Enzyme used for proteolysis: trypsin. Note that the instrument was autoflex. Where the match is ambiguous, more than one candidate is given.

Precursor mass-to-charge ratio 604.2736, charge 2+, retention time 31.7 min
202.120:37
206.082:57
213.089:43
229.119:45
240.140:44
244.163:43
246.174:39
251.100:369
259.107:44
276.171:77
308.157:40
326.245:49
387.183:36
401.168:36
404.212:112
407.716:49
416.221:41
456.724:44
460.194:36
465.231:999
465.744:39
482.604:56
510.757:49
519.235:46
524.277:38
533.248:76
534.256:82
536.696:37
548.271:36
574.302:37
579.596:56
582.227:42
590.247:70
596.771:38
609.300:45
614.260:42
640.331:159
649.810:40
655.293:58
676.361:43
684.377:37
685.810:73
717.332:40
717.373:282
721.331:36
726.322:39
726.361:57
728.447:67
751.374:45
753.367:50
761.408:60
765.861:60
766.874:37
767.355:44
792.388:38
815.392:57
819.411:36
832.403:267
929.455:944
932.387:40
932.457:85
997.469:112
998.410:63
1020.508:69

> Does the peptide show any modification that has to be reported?
No, nothing to report.

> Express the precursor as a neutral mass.
Result 1206.533 Da; calc: (m/z − 1.00728) × 2.

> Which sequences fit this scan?
- DYPDLAEEAGK	very strong

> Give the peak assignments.
229.119 → int DL
251.100 → a2
387.183 → y4-17
401.168 → int AEEA
404.212 → y4
465.231 → y9(2+)
655.293 → int PDLAEE
717.373 → y7
832.403 → y8
929.455 → y9

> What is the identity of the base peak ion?
What appears at m/z 465.231 is y9(2+), namely the last 9 residues (PDLAEEAGK), charge 2+.